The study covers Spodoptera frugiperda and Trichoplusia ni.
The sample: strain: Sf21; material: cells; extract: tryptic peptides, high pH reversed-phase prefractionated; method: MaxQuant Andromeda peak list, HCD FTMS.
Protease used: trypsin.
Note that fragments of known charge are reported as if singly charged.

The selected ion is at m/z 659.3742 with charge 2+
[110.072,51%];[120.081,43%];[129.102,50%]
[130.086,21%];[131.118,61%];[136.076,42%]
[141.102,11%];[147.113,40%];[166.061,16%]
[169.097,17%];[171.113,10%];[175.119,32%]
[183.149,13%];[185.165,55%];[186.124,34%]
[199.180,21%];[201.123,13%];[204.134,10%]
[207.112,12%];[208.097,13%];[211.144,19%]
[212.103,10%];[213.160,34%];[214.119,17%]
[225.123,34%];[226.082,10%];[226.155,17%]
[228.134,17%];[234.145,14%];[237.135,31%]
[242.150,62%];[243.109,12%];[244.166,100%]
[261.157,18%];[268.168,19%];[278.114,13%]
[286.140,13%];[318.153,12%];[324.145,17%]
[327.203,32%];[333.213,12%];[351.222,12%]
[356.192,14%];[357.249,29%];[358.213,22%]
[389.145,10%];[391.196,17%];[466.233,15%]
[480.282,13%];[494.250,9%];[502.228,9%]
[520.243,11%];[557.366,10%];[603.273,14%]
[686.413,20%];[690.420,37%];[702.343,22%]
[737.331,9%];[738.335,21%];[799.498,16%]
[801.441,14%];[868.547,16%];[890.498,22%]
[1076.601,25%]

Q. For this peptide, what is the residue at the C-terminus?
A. Lysine (K)

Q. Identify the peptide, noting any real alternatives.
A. IQNYLETVLPK
Conf.: secure

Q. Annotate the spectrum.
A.
mz,ion
129.102,y1-18
130.086,y1-17
136.076,immonium Y
147.113,y1
225.123,b2-17
226.155,y2-18
242.150,b2
244.166,y2
356.192,b3
357.249,y3
391.196,internal-NYL
502.228,b4-17
520.243,internal-NYLE
557.366,y5
686.413,y6
799.498,y7
1076.601,y9

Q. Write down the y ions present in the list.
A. y1, y2, y3, y5, y6, y7 and y9.